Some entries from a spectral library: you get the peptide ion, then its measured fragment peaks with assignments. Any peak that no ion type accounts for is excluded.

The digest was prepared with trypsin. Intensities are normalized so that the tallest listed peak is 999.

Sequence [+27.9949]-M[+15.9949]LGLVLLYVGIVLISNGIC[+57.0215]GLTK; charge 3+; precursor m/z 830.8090
176.038 : 34 b1 | 185.165 : 40 internal-LV-CO | 201.123 : 45 y4-NH3++ | 213.160 : 35 internal-LV | 248.161 : 109 y2 | 261.126 : 134 a2 | 270.182 : 92 internal-GLV | 277.154 : 30 internal-LY | 289.122 : 186 b2 | 318.147 : 23 a3
320.160 : 27 internal-YVG | 326.245 : 36 internal-LVL | 328.134 : 45 b3-H2O | 331.144 : 19 internal-GIC[+57.0215] | 346.143 : 999 b3 | 383.266 : 79 internal-LGLV | 390.238 : 22 internal-LLY | 418.263 : 141 y4 | 433.241 : 27 internal-LYVG | 441.218 : 25 b4-H2O
459.228 : 579 b4 | 489.307 : 26 internal-VLLY | 558.296 : 451 b5 | 578.294 : 164 y5 | 671.385 : 210 b6 | 691.378 : 33 y6 | 748.400 : 128 y7 | 784.464 : 146 b7 | 862.441 : 207 y8 | 931.469 : 27 y9-H2O
932.465 : 30 y9-H2O 13C | 947.525 : 30 b8 | 949.481 : 503 y9 | 1062.562 : 318 y10 | 1085.613 : 30 b10-H2O | 1175.647 : 326 y11 | 1274.707 : 254 y12 | 1387.796 : 37 y13 | 1444.818 : 132 y14
Confidence: fairly high

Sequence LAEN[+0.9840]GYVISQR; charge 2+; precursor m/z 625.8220
101.071 : 95 imm(Q) | 102.055 : 310 imm(E) | 136.076 : 416 imm(Y) | 157.134 : 999 a2 | 173.092 : 86 internal-AE-CO | 175.119 : 240 y1 | 185.128 : 950 b2 | 201.087 : 212 internal-AE | 303.176 : 66 y2 | 314.173 : 56 b3
316.115 : 74 internal-AEN[+0.9840] | 390.210 : 555 y3 | 503.296 : 739 y4 | 602.360 : 618 y5 | 765.421 : 277 y6 | 822.449 : 587 y7 | 937.470 : 429 y8 | 1066.514 : 365 y9 | 1067.527 : 376 y9 13C | 1137.548 : 87 y10
1138.544 : 92 y10 13C
Confidence: high

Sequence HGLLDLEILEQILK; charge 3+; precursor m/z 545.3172
130.087 : 86 y1-NH3 | 147.110 : 97 y1 | 195.086 : 173 b2 | 258.107 : 267 internal-EQ | 260.199 : 86 y2 | 308.170 : 214 b3 | 421.255 : 135 b4 | 483.331 : 86 y4-H2O | 518.273 : 128 b5-H2O | 536.285 : 415 b5
612.362 : 135 y5-H2O | 621.374 : 150 a6 | 630.392 : 237 y5 | 649.374 : 177 b6 | 743.461 : 758 y6 | 760.385 : 205 b7-H2O | 778.406 : 999 b7 | 856.559 : 214 y7 | 863.493 : 64 a8 | 891.491 : 411 b8
985.597 : 64 y8
Confidence: high

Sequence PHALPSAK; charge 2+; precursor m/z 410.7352
84.082 : 46 imm(K-NH3) | 110.070 : 45 imm(H) | 147.111 : 43 y1 | 207.121 : 67 a2 | 218.148 : 40 y2 | 235.116 : 384 b2 | 384.225 : 31 y4-H2O | 401.732 : 54 prec-H2O++ | 402.223 : 140 prec-NH3++ | 402.239 : 235 y4
419.245 : 40 b4 | 515.316 : 60 y5 | 585.322 : 35 b6-H2O | 586.359 : 464 y6 | 603.327 : 40 b6 | 674.372 : 37 b7 | 723.411 : 427 y7 | 820.464 : 999 prec
Confidence: high

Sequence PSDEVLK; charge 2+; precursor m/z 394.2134
70.065 : 999 imm(P) | 72.081 : 165 imm(V) | 84.045 : 61 imm(E-H2O) | 84.081 : 229 imm(K-NH3) | 86.096 : 477 imm(L/I) | 88.039 : 74 imm(D) | 102.055 : 119 imm(E) | 129.102 : 240 y1-H2O | 130.086 : 155 y1-NH3 | 147.113 : 237 y1
157.097 : 84 a2 | 185.093 : 26 b2 | 229.117 : 23 internal-EV | 260.196 : 94 y2 | 300.119 : 55 b3 | 332.109 : 86 internal-SDE | 344.145 : 23 internal-DEV | 401.167 : 22 a4 | 429.162 : 108 b4 | 431.178 : 90 internal-SDEV
488.306 : 55 y4 | 528.227 : 30 b5 | 603.334 : 78 y5 | 690.369 : 155 y6
Confidence: high